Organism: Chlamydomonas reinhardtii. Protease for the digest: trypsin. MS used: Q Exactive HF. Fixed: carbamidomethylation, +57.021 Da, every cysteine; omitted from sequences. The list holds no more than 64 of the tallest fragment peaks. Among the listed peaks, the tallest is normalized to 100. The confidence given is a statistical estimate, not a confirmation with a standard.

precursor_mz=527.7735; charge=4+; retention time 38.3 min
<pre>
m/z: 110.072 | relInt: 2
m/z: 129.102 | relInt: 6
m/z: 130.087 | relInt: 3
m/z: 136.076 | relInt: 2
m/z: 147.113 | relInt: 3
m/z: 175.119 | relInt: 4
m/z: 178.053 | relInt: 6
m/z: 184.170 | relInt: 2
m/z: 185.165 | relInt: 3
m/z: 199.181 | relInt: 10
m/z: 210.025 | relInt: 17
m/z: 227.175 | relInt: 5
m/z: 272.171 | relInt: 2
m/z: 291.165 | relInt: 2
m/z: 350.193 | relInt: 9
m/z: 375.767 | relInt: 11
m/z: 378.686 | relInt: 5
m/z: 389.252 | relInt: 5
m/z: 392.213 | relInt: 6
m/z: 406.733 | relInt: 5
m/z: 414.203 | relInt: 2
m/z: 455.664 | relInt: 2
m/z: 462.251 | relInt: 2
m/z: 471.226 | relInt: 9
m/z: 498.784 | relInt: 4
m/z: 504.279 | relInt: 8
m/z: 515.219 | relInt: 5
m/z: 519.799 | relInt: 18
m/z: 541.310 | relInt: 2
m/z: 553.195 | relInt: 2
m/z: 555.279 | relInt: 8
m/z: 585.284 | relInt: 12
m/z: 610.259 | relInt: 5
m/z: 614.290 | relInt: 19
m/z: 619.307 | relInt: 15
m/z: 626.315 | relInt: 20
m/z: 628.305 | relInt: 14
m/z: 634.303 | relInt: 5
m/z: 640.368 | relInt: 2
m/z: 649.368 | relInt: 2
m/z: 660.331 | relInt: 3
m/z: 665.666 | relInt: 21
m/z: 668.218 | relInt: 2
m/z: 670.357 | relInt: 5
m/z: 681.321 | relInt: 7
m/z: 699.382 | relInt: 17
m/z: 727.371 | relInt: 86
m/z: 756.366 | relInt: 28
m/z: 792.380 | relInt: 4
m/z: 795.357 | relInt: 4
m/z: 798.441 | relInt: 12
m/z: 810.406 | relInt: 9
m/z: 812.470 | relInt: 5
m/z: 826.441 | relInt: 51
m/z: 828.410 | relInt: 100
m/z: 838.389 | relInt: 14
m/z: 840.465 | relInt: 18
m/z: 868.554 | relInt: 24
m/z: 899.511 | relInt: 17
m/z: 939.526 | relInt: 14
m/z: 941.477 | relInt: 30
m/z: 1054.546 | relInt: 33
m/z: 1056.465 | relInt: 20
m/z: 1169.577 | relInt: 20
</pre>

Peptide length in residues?
It contains 20 residues.

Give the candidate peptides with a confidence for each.
1. IGEGRDVIVIDNAHDDGGKK (prob. 99%)

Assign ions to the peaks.
- 110.072: Imm-H
- 129.102: y1-H2O
- 130.087: y1-NH3
- 147.113: y1
- 378.686: y7++
- 389.252: y4
- 414.203: y8++
- 471.226: y9++
- 504.279: y5
- 585.284: y11++
- 619.307: y6
- 628.305: b6
- 665.666: y19+++
- 699.382: a7
- 727.371: b7
- 756.366: y7
- 812.470: a8
- 840.465: b8
- 939.526: b9
- 1054.546: precursor++
- 1056.465: y10
Another precursor seems to contribute: ILTTAYTGSK (2+, m/z 527.79): b2 227.175, y3 291.165, y4 392.213, y5 555.279, y6 626.315, y8 828.410